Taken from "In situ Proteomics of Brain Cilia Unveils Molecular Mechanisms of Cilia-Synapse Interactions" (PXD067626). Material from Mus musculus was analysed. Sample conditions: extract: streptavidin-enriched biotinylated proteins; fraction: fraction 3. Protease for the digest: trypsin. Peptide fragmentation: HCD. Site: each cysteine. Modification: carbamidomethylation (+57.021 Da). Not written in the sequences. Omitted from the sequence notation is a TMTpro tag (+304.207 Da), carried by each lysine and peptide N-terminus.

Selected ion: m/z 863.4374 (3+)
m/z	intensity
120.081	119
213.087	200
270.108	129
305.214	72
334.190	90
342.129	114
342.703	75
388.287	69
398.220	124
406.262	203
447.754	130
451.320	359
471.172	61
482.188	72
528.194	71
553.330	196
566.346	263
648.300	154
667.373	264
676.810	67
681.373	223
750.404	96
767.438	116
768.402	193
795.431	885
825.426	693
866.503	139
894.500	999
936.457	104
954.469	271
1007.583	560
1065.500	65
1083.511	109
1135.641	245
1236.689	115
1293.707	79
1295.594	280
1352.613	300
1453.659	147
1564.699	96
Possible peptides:
#1 TFNQVIQTGPDEEGSDDK: 99%
Molecular formula: C98[13C]14H176N24[15N]4O41 | Monoisotopic mass: 2587.2899 Da | Mass error: +0.2 ppm | Cleavages seen: 16 of 17 | Source protein: Importin-7 (Ipo7, Q9EPL8) | Position in protein: 587-604 | Species: Mus musculus | Peptide ends: one end was not made by the enzyme | Residues whose order the peaks leave open: P10-D11
Fragment ions:
451.320: y1+
566.346: y2+
681.373: y3+
768.402: y4+
825.426: y5+
954.469: y6+
1083.511: y7+
1295.594: y9+
648.300: y9++
1352.613: y10+
676.810: y10++
1453.659: y11+
406.262: b1+
553.330: b2+
667.373: b3+
795.431: b4+
894.500: b5+
1007.583: b6+
1135.641: b7+
1236.689: b8+
1293.707: b9+
936.457: y6-H2O+
1065.500: y7-H2O+
1564.699: y12-NH3+
767.438: a4+
866.503: a5+
213.087: PD internal
270.108: GPD internal
342.129: PDE internal
471.172: PDEE internal
528.194: PDEEG internal
120.081: imm. F
305.214: whole tag